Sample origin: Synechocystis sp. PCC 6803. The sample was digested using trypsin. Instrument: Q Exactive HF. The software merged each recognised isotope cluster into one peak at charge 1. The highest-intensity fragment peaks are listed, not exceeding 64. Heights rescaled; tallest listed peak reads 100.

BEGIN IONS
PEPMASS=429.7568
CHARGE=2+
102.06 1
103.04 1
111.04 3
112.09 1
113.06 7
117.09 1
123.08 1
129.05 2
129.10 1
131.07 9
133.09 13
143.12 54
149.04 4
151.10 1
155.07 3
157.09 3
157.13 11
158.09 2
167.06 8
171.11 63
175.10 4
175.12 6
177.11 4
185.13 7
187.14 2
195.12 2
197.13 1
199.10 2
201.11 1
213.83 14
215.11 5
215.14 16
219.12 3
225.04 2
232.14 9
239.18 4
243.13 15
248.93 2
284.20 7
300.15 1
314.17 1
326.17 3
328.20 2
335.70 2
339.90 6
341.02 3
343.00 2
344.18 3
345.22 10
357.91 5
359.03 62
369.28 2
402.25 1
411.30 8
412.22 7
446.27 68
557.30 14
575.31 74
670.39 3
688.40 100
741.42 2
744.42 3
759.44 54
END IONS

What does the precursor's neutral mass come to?
Taking the proton mass 1.00728 off the m/z and then multiplying by 2 gives 857.499 Da.

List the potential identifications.
VALETIGR, probability 0.99

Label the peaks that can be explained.
175.12 -> y1, 232.14 -> y2, 345.22 -> y3, 446.27 -> y4, 575.31 -> y5, 688.40 -> y6, 759.44 -> y7, 171.11 -> b2, 284.20 -> b3, 158.09 -> y1-NH3, 215.11 -> y2-NH3, 328.20 -> y3-NH3, 557.30 -> y5-H2O, 670.39 -> y6-H2O, 335.70 -> y6-H2O(2+), 741.42 -> y7-H2O, 143.12 -> a2, 157.13 -> internal AL-CO, 185.13 -> internal AL, 187.14 -> internal TI-CO, 197.13 -> internal TI-H2O, 215.14 -> internal TI, 243.13 -> internal LE, 314.17 -> internal ALE, 326.17 -> internal LET-H2O, 344.18 -> internal LET, 102.06 -> Imm-E, 112.09 -> Imm-R-NH3

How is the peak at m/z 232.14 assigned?
mz=232.14; ion=y2; description=the last 2 residues (GR), charge 1+

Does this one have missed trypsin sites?
None present.

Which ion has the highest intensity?
At m/z 688.40: y6, corresponding to the last 6 residues (LETIGR), charge 1+.